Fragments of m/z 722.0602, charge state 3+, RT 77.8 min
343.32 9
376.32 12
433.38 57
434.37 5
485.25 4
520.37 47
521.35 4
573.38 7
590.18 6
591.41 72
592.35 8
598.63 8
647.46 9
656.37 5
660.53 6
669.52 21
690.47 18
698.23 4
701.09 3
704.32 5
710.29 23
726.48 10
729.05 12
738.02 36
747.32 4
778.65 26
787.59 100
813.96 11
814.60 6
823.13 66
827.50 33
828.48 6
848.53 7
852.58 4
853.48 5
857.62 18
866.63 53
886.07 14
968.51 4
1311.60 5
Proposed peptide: [+229.1629]-LPSAQTPNGTDYVASGK[+229.1629]
Confidence in the match: very strong
Mods: a TMT 6/10/11-plex tag on the N-terminus and a TMT 6/10/11-plex tag on K17
Formula: C89[13C]8H156N22[15N]2O31
Calculated mass: 2163.1577 Da
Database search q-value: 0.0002
From protein: Protein PRRC2C (PRRC2C, Q9Y520)
Protein's organism: Homo sapiens
Observed mass: 2163.159 Da
Fragment ions:
343.32 9 b_1
376.32 12 y_1
433.38 57 y_2
434.37 5 y_2 13C
485.25 4 y_7++
520.37 47 y_3
521.35 4 y_3 13C
573.38 7 y_4-H2O
590.18 6 ?
591.41 72 y_4
592.35 8 y_4 13C
598.63 8 ?
647.46 9 b_11-H2O++
656.37 5 b_11++
660.53 6 y_11-H2O++
669.52 21 y_11++
690.47 18 y_5
698.23 4 ?
701.09 3 ?
704.32 5 ?
710.29 23 ?
726.48 10 b_5
729.05 12 b_12-H2O++
738.02 36 b_12++
747.32 4 ?
778.65 26 b_13-H2O++
787.59 100 b_13++
813.96 11 b_14-H2O++
814.60 6 ?
823.13 66 b_14++
827.50 33 b_6
828.48 6 b_6 13C
848.53 7 ?
852.58 4 ?
853.48 5 y_6
857.62 18 b_15-H2O++
866.63 53 b_15++
886.07 14 b_16-H2O++
968.51 4 y_7
1311.60 5 b_11

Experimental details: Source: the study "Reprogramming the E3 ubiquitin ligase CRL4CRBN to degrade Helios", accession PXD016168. The sample was prepared from Homo sapiens. Sample conditions: run type: fraction series; strain: Jurkat; material: cells; health: T-cell acute lymphoblastic leukemia cell line; time: 4 hours; tmt channels: vehicle (DMSO) x3, ALV1 1 µM, ALV2 1 µM; fraction: 5. Protease for the digest: trypsin. Spectra were recorded on Orbitrap Fusion Lumos using CID fragmentation. Fragment tolerance: 0.5 m/z.